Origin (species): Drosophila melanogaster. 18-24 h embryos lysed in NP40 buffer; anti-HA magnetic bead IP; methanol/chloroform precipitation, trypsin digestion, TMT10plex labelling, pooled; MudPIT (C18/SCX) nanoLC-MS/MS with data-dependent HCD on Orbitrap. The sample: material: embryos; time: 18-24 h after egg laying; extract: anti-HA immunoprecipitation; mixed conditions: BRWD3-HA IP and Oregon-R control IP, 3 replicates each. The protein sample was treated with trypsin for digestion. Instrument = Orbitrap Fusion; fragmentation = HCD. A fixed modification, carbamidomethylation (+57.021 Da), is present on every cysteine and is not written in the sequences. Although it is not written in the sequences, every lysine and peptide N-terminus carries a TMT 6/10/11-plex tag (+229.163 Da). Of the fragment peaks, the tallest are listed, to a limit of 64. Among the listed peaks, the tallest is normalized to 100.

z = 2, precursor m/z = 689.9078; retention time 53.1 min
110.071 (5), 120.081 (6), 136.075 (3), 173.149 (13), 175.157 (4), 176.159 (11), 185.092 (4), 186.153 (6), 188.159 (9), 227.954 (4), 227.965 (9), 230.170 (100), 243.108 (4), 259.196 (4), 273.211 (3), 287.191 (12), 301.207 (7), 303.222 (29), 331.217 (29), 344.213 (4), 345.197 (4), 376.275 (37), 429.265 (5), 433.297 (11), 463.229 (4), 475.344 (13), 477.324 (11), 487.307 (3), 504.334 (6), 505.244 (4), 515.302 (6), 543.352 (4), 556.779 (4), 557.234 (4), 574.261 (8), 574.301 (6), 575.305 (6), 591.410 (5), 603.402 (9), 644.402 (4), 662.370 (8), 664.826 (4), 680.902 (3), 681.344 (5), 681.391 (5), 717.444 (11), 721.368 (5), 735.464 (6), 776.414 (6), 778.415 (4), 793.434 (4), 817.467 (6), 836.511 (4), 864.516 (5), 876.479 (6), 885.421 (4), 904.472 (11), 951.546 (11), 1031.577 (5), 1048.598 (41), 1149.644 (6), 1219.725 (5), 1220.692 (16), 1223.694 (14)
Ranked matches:
  TPSFNQVK	0.99
Mods: only the fixed ones | Calculated monoisotopic mass: 1377.8022 Da | Precursor error: -0.8 ppm | Explained intensity: 58% | Cleavages seen: 7 of 7 | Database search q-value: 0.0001 | Residues the ladder does not order: none
Fragment ions:
* 376.275 = y1
* 475.344 = y2
* 603.402 = y3
* 717.444 = y4
* 864.516 = y5
* 951.546 = y6
* 1048.598 = y7
* 331.217 = b1
* 515.302 = b3
* 662.370 = b4
* 776.414 = b5
* 904.472 = b6
* 1031.577 = y7-17
* 303.222 = a1
* 487.307 = a3
* 876.479 = a6
* 680.902 = prec-18^2+
* 681.391 = prec-17^2+
* 574.261 = int(PSFNQ)
* 120.081 = Imm-F
* 230.170 = cleaved tag